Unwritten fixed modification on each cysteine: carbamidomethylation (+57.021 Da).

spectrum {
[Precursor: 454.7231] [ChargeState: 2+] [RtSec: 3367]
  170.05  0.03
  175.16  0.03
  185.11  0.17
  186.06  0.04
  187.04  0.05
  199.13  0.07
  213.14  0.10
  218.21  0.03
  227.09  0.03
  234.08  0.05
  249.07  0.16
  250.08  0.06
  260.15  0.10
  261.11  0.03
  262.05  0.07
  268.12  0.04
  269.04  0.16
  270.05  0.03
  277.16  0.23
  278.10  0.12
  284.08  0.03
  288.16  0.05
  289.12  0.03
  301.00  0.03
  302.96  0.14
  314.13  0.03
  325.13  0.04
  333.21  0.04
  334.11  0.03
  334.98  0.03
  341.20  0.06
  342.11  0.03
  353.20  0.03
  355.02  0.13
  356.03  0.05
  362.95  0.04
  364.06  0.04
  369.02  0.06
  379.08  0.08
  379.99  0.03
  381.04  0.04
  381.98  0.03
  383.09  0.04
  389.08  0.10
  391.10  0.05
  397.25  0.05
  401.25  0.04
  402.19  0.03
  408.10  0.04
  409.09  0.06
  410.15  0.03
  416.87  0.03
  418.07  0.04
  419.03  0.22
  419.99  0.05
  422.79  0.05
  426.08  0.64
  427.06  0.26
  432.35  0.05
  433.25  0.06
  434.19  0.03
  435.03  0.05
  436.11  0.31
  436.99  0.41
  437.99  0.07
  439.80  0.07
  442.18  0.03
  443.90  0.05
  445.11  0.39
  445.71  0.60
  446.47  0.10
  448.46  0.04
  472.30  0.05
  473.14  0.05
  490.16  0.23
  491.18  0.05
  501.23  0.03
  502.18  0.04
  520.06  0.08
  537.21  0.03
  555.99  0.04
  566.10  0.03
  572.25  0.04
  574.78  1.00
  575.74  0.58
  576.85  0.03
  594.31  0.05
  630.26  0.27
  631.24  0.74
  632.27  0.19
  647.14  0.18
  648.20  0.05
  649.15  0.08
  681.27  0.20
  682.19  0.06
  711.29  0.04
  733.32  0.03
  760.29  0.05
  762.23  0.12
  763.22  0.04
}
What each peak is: 260.15 (y2 +LK), 389.08 (y3 +E), 631.24 (y5 +IE), 391.10 (b3 +M(diox)NI), 520.06 (b4 +E), 649.15 (b5 +E), 762.23 (b6 +L), 445.71 (parent-18^2), 632.27 (y5 13C), 763.22 (b6 13C)
Match: M(diox)NIEELK, 0.85
Chemical formula: C37H65N9O15S
Theoretical neutral mass: 907.4321 Da
Error: -0.5 ppm
Intensity explained: 19%
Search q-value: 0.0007
Source protein: Protein GnsA (gnsA, P0AC92)
Protein's organism: Escherichia coli
Precursor neutral mass: 907.432 Da

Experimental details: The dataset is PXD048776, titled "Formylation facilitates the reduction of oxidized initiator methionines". The material is from Escherichia coli. Conditions of this sample: method: C18 nanoLC, Orbitrap Fusion Lumos, positive mode, DDA CID. Enzyme: trypsin. Fragmentation was done with CID. Fragment tolerance: 0.5 m/z.